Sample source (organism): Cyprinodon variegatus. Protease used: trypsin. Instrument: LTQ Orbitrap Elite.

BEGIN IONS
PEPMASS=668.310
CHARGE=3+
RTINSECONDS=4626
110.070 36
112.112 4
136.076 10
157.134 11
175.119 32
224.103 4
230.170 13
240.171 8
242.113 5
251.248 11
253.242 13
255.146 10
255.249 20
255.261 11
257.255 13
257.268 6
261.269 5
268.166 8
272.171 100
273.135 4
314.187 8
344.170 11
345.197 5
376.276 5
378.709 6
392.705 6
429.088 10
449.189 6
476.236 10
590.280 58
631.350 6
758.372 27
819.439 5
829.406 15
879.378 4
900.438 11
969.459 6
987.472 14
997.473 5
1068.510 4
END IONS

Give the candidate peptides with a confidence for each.
(tmt)-DMNPAAASHYAEEDPR - 99%

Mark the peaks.
110.070: imm H | 136.076: imm Y | 175.119: y1 | 230.170: intact tag | 255.146: y2-17 | 272.171: y2 | 345.197: b1 | 476.236: b2 | 590.280: b3 | 758.372: b5 | 829.406: b6 | 879.378: y7 | 900.438: b7 | 969.459: b8-18 | 987.472: b8

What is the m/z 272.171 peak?
Identity of m/z 272.171: y2 - the last 2 residues (PR), charge 1+.

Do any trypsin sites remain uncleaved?
Count: 0.

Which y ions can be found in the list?
y1, y2 and y7.